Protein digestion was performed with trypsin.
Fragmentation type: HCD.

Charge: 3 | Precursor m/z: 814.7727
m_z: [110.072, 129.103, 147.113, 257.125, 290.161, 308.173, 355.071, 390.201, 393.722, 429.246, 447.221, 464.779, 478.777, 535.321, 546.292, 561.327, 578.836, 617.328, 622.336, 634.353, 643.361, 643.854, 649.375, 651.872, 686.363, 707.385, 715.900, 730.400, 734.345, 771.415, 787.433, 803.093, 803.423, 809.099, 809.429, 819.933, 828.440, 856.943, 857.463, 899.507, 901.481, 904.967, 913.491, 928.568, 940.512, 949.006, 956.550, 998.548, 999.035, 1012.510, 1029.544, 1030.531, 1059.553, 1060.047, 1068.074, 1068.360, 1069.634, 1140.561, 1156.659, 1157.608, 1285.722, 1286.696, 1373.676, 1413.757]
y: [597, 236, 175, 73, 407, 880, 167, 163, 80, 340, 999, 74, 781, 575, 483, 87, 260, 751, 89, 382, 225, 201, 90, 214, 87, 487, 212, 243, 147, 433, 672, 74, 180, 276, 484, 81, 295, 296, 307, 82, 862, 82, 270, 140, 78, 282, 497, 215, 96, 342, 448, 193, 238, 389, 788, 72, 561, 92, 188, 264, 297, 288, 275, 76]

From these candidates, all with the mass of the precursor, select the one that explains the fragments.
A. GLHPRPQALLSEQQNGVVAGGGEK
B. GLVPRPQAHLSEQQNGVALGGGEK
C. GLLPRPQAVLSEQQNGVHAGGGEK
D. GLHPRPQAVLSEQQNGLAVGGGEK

Option D. For the b and y ions, the match counts are 12 for A, 23 for B, 4 for C and 33 for D.

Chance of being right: 0.99
Ion assignments: 147.113 [y1], 390.201 [y4], 447.221 [y5], 546.292 [y6], 617.328 [y7], 730.400 [y8], 787.433 [y9], 901.481 [y10], 1029.544 [y11], 1157.608 [y12], 1373.676 [y14], 1068.074 [y21^2+], 308.173 [b3], 561.327 [b5], 393.722 [b7^2+], 857.463 [b8], 429.246 [b8^2+], 956.550 [b9], 478.777 [b9^2+], 1069.634 [b10], 535.321 [b10^2+], 1156.659 [b11], 578.836 [b11^2+], 1285.722 [b12], 643.361 [b12^2+], 1413.757 [b13], 707.385 [b13^2+], 771.415 [b14^2+], 828.440 [b15^2+], 856.943 [b16^2+], 913.491 [b17^2+], 949.006 [b18^2+], 998.548 [b19^2+], 129.103 [y1-18], 1012.510 [y11-17], 1140.561 [y12-17], 1059.553 [y21-17^2+], 290.161 [b3-18], 634.353 [b12-18^2+], 819.933 [b15-17^2+], 904.967 [b17-17^2+], 809.099 [precursor-17^3+], 257.125 [internal QQ], 110.072 [immonium H], 809.429 [precursor-17^3+ isotope], 1060.047 [y21-17^2+ isotope]